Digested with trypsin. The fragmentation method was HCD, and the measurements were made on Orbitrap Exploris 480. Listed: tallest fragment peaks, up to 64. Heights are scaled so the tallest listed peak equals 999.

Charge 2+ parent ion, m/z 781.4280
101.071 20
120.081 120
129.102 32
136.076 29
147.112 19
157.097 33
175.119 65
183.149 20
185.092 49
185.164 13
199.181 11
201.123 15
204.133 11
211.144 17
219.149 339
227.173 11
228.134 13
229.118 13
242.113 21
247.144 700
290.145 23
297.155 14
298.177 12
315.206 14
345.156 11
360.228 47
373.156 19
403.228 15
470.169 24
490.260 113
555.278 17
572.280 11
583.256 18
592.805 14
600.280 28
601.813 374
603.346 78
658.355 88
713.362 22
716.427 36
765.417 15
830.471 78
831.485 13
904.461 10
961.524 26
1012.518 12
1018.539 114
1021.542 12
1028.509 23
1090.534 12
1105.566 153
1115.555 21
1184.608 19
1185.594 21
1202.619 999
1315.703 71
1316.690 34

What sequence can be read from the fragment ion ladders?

The precursor, m/z 781.4280 with charge state 2+, has neutral mass 1560.841 Da.

The y-ion series, read from the C-terminus, with a start of 19.018 (water plus a proton):
y1 175.119: +156.101 = R
y2 290.145: +115.026 = D
y3 403.228: +113.083 = L/I
y4 490.260: +87.032 = S
y5 603.346: +113.086 = L/I
y6 716.427: +113.081 = L/I
y7 830.471: +114.044 = N
y9 1018.539: +188.068 = a gap that could be G + M, or S + T
y10 1105.566: +87.027 = S
y11 1202.619: +97.053 = P
y12 1315.703: +113.084 = L/I
The last y ion falls 246.15 short of MH+, which corresponds to a gap that could be F + V

b series (read from the N-terminus; start 1.007, a proton):
b2 247.144: +246.137 = a gap that could be F + V
b3 360.228: +113.084 = L/I

Partial sequence: [246.137 Da]LPS[188.068 Da]NLLSLDR. L is written for L/I.

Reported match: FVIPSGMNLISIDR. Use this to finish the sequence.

The gap of 246.137 is FV, calculated 246.137.
The gap of 188.068 is GM, calculated 188.062.
Calculated mass 1560.833 Da; observed 1560.841 Da.

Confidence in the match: secure, 99%
Assigned peaks:
120.081,immonium F
157.097,internal-PS-CO
175.119,y1
183.149,internal-IP-CO
185.092,internal-PS
199.181,internal-LI-CO
201.123,internal-IS
211.144,internal-IP
219.149,a2
227.173,internal-LI
228.134,internal-NL
229.118,internal-ID
242.113,internal-PSG
247.144,b2
290.145,y2
298.177,internal-IPS
360.228,b3
373.156,internal-PSGM
403.228,y3
490.260,y4
592.805,y11-H2O 2+
600.280,internal-PSGMNL
601.813,y11 2+
603.346,y5
658.355,y12 2+
716.427,y6
830.471,y7
1018.539,y9
1105.566,y10
1184.608,y11-H2O
1185.594,y11-NH3
1202.619,y11
1315.703,y12